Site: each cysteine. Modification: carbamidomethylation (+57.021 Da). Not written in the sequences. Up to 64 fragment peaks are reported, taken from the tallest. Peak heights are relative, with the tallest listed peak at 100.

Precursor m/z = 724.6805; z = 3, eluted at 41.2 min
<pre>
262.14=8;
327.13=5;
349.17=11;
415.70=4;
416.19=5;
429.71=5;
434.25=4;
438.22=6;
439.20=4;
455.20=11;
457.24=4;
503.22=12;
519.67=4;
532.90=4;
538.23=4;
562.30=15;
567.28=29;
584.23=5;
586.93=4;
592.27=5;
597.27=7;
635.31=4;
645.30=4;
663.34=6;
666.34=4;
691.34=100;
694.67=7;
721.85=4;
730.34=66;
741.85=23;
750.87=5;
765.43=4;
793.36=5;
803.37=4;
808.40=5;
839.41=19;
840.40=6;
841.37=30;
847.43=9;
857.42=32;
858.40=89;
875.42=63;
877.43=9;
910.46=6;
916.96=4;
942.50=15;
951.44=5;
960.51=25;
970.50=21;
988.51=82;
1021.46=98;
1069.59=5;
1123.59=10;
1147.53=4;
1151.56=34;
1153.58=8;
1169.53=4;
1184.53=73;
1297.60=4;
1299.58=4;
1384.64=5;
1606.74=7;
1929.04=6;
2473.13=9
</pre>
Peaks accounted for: 262.14 [y2 +DK], 349.17 [y3 +S], 567.28 [y5 +FA], 730.34 [y6 +Y], 858.40 [y7 +Q], 429.71 [y7(2+)], 1021.46 [y8 +Y], 1184.53 [y9 +Y], 1297.60 [y10 +I], 1384.64 [y11 +S], 562.30 [b4], 691.34 [b5 +E], 875.42 [b7 +PS], 438.22 [b7(2+)], 988.51 [b8 +I], 1151.56 [b9 +Y], 721.85 [b11(2+) +YQ], 803.37 [b12(2+) +Y], 840.40 [y7-H2O], 841.37 [y7-NH3], 857.42 [b7-H2O], 970.50 [b8-H2O], 663.34 [a5], 847.43 [a7], 960.51 [a8], 1123.59 [a9], 439.20 [QYF internal], 455.20 [YYQ internal]
Peptide call: RIEYEPSIYYQYFASDK, probability 0.99
Mods: none; Formula: C102H142N22O31; Calculated mass: 2171.0211 Da; Precursor error: -0.7 ppm; Bonds covered: 11 of 16; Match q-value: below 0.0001; Organism: Flavobacterium johnsoniae

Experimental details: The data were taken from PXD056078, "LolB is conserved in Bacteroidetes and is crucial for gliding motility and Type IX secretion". The specimen is from Flavobacterium johnsoniae. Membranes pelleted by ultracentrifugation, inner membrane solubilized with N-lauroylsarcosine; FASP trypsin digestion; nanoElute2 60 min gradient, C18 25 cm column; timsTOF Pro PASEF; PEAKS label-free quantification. Proteolytic enzyme: trypsin. Which instrument? timsTOF Pro.